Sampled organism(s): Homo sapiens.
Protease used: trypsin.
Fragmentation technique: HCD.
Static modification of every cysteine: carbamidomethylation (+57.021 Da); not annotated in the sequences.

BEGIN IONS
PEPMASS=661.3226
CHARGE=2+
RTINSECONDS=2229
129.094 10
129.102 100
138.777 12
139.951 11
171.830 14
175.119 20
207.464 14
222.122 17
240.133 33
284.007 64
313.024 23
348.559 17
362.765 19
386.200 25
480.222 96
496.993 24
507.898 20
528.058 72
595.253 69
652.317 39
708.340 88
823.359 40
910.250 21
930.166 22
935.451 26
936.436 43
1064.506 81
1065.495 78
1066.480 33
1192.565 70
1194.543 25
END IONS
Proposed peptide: KQELDLN[+0.9840]SSMR
Est. probability: 99%
Precursor mass error: -2.8 ppm | Protein match: Protein PALS1 (PALS1, Q8N3R9) | Protein positions: 76-86 | Protein's organism: Homo sapiens | Measured neutral mass: 1320.631 Da | Residues the ladder does not order: K1-Q2, S8-M10
Marked peaks: 480.222 [y4]; 708.340 [y6]; 1065.495 [y9]; 595.253 [y5]; 936.436 [y8]; 823.359 [y7]; 652.317 [prec-18^2]; 240.133 [b2-17]; 386.200 [b3]; 175.119 [y1]